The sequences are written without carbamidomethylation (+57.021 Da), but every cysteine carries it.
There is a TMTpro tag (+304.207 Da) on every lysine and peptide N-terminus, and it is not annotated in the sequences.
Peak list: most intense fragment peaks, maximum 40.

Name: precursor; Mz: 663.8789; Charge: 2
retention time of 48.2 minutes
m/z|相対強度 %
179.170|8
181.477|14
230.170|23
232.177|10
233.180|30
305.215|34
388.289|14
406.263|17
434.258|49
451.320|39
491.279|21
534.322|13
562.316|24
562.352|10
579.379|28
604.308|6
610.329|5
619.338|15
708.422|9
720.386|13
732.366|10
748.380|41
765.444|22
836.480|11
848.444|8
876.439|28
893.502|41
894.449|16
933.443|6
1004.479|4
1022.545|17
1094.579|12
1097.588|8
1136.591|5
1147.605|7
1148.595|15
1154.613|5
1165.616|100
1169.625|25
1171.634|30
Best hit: EGAGEQK - secure
Mass error: -0.3 ppm
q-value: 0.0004
Neutral mass: 1325.743 Da
Stretches of unproven order: none
Peak annotations: 434.26 -> b(1) | 748.38 -> b(5) | 893.50 -> y(6) | 451.32 -> y(1) | 305.22 -> tag ion | 876.44 -> b(6) | 579.38 -> y(2) | 562.32 -> b(3) | 765.44 -> y(4) | 491.28 -> b(2) | 406.26 -> a(1) | 619.34 -> b(4) | 534.32 -> a(3) | 720.39 -> a(5) | 836.48 -> y(5) | 562.35 -> y(2)-NH3 | 708.42 -> y(3) | 848.44 -> a(6)

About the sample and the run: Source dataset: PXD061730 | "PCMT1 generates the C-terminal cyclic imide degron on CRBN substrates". Organisms in this study: Homo sapiens and Mus musculus. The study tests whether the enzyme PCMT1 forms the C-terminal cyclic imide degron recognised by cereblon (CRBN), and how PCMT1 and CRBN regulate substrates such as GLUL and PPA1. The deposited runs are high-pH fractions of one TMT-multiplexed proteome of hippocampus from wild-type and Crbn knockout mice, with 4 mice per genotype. Conditions of this sample: run type: fraction series; material: hippocampus; tmt channels: wild type and Crbn knockout mice (4 each); fraction: 7. Digestion protease: trypsin. Spectra from Orbitrap Eclipse, fragmentation method HCD.